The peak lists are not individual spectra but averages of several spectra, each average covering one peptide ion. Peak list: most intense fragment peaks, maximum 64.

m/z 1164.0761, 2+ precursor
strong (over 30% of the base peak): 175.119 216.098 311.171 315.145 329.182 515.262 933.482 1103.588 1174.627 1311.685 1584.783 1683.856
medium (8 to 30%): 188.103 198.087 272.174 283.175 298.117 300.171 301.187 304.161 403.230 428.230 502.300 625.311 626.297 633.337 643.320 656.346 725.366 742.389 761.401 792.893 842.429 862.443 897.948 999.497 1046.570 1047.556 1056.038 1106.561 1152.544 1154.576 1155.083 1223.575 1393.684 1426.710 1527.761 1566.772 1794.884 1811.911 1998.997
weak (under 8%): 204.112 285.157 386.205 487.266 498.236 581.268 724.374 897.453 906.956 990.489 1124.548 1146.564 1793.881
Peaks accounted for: 175.119 = y1 +R, 304.161 = y2 +E, 403.230 = y3 +V, 502.300 = y4 +V, 633.337 = y5 +M, 761.401 = y6 +Q, 862.443 = y7 +T, 933.482 = y8 +A, 1046.570 = y9 +I, 1103.588 = y10 +G, 1174.627 = y11 +A, 1311.685 = y12 +H, 656.346 = y12 2+, 1426.710 = y13 +D, 1527.761 = y14 +T, 1584.783 = y15 +G, 792.893 = y15 2+, 1683.856 = y16 +V, 842.429 = y16 2+, 906.956 = y17 2+ +Q[Deamidated], 216.098 = b2 +NT, 329.182 = b3 +L, 515.262 = b4 +W, 386.205 = y3-NH3, 1794.884 = y17-H2O, 897.948 = y17-H2O 2+, 198.087 = b2-H2O, 311.171 = b3-H2O, 498.236 = b4-NH3, 626.297 = b5-H2O, 725.366 = b6-H2O, 188.103 = a2, 301.187 = a3, 487.266 = a4, 272.174 = internal-LW-CO, 300.171 = internal-LW, 1047.556 = y9 13C
Proposed peptides:
* NTLWQ[Deamidated]VGTDHAGIATQMVVER (prob. 95%)
Formula: C100H159N29O33S
Theoretical neutral mass: 2326.1376 Da
Intensity explained: 77%
Organism: Escherichia coli

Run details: organism=Escherichia coli. Method used for fragmentation: HCD.